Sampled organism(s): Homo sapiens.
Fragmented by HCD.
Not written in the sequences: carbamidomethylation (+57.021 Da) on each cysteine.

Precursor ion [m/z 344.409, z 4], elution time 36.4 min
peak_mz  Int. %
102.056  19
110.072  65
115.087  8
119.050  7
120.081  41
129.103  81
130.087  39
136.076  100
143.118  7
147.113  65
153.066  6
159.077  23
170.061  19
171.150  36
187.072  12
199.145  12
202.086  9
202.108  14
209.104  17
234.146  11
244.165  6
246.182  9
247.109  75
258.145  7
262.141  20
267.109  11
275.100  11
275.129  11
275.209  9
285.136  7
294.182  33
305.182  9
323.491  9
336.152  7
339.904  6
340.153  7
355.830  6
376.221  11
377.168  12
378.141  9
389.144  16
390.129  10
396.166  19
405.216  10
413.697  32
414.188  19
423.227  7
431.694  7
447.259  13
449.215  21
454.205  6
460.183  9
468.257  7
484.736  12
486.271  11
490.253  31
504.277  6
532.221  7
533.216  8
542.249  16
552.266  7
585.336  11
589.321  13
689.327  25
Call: QYDAAHHEEFK
Assignment confidence: 99%
PTMs: none
Elemental formula: C61H83N17O20
Theoretical neutral mass: 1373.6000 Da
Intensity explained: 60%
Bonds covered: 9 of 10
Protein: Nucleobindin-1 (NUCB1, Q02818)
Location: 167-177
Protein's organism: Homo sapiens
Neutral mass: 1373.607 Da
Marked peaks:
136.08 imm Y
129.10 y1-18
110.07 imm H
147.11 y1
120.08 imm F
130.09 y1-17
294.18 y2
413.70 y6(2+)
689.33 y5
159.08 internal DA-28
449.22 y7(2+)
102.06 imm E
209.10 internal AH
542.25 y9(2+)
389.14 b3-18
484.74 y8(2+)
187.07 internal DA
275.10 b2-17
267.11 internal HE
405.22 y3-18
390.13 b3-17
460.18 b4-18
323.49 y8(3+)
552.27 y4
532.22 b9-18(2+)
423.23 y3
340.15 precursor-17(4+)
339.90 precursor-18(4+)